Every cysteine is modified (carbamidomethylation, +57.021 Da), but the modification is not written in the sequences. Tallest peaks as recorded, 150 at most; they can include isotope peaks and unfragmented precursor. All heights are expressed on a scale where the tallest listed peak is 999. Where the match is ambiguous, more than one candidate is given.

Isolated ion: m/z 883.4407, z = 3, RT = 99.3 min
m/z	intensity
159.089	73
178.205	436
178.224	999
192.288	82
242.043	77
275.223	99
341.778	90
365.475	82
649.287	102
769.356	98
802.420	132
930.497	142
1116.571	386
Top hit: DTYLQQK(+114.04)WQQVWQEINVEAK
Estimated confidence: 60%
Next best: something else - 40%
Peak annotations:
y(7)	802.42
y(8)	930.50
y(9)	1116.57
W immonium	159.09

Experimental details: Sample source (organism): Homo sapiens. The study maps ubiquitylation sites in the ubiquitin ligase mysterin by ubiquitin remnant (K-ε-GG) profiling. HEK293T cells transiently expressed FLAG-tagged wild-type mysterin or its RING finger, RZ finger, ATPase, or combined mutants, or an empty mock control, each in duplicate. Sample conditions: strain: HEK293T; material: cells; genotype: mysterin ATPase mutant (K2426A/K2775A) overexpression; extract: K-ε-GG ubiquitin remnant peptide enrichment. Digestion enzyme: trypsin. The instrument in this experiment was Orbitrap Fusion Lumos; ions were fragmented by HCD.